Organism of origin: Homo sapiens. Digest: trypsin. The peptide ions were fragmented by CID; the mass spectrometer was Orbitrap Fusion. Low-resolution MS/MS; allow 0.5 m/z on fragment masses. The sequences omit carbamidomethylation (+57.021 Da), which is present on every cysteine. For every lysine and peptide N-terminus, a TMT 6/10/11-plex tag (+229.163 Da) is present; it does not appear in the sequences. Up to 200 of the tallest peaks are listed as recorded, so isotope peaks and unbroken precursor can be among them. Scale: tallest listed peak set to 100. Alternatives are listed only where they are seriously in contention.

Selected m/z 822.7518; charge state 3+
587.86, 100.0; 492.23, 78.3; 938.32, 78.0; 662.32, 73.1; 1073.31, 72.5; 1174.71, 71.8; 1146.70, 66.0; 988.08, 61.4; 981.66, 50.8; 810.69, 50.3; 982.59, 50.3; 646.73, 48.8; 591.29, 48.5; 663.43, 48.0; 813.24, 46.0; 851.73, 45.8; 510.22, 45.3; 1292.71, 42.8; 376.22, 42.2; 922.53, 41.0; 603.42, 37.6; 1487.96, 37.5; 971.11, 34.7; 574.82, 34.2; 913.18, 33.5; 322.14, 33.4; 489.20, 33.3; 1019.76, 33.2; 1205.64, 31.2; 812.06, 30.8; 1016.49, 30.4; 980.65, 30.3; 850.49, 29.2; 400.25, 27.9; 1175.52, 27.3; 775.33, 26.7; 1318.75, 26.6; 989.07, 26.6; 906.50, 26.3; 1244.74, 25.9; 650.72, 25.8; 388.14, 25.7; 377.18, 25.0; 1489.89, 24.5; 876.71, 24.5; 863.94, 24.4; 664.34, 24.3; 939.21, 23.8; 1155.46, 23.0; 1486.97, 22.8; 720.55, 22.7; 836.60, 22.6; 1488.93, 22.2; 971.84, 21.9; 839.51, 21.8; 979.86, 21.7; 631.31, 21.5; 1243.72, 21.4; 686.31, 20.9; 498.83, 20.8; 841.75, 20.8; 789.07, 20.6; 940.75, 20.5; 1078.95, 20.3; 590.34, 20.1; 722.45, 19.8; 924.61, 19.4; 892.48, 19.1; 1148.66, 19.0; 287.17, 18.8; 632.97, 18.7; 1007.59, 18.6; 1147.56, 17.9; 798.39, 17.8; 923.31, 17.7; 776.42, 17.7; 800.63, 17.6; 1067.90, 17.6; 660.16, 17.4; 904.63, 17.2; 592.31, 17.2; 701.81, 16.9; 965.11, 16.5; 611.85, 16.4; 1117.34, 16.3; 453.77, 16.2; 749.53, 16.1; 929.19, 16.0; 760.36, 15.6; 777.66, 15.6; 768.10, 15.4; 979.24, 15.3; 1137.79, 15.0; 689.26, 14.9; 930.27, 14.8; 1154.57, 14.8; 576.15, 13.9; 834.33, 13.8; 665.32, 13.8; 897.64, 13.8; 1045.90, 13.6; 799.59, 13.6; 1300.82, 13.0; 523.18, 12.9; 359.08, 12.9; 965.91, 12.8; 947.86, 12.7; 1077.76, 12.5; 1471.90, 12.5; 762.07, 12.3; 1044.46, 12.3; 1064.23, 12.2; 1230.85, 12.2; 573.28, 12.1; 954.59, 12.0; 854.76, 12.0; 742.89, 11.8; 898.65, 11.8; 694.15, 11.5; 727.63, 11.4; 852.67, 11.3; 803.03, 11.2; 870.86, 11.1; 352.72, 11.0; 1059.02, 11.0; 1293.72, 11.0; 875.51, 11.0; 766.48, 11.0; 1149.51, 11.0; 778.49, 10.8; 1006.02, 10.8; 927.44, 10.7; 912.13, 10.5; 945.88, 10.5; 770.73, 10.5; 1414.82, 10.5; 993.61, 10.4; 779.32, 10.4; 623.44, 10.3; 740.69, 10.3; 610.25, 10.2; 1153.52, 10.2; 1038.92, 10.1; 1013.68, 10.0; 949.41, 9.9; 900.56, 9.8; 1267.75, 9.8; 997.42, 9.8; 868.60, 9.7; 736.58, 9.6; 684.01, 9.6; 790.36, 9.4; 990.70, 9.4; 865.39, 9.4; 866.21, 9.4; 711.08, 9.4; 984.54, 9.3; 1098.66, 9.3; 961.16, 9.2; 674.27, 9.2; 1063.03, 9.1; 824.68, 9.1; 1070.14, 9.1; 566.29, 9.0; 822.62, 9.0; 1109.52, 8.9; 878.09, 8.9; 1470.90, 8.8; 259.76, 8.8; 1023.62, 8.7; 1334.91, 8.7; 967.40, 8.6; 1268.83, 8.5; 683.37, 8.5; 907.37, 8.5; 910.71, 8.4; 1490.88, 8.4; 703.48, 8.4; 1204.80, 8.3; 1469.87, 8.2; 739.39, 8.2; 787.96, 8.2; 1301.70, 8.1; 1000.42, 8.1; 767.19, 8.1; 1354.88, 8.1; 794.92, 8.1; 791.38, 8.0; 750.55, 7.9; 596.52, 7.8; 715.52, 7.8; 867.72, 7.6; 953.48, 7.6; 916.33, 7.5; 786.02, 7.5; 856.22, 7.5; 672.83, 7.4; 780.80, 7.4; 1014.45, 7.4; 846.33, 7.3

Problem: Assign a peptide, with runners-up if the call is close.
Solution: M(ox)QAQAMLEGSPQLNMVGLFR, 0.95

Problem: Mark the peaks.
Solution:
322.14  y2+
492.23  y4+
587.86  y10++
591.29  y5+
592.31  y5+ 13C
631.31  y11++
646.73  b10++
715.52  y13-H2O++
722.45  y6+
775.33  b5+
780.80  y14++
846.33  y15++
906.50  b6+
907.37  b6+ 13C
938.32  b15++
949.41  y8+
981.66  y18++
988.08  b16++
1016.49  b17++
1073.31  b18++
1146.70  b19++
1148.66  b8+
1149.51  b8+ 13C
1174.71  y10+
1175.52  y10+ 13C
1205.64  b9+
1292.71  b10+
1293.72  b10+ 13C
1318.75  y12+

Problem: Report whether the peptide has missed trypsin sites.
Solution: The peptide contains none.

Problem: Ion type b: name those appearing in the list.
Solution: b5, b6, b8, b9, b10, b15, b16, b17, b18 and b19.

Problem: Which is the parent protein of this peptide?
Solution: Mitochondrial adenyl nucleotide antiporter SLC25A24 (SLC25A24, Q6NUK1), residues 413 to 432.

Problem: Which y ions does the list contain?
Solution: y2, y4, y5, y6, y8, y10, y11, y12, y14, y15 and y18.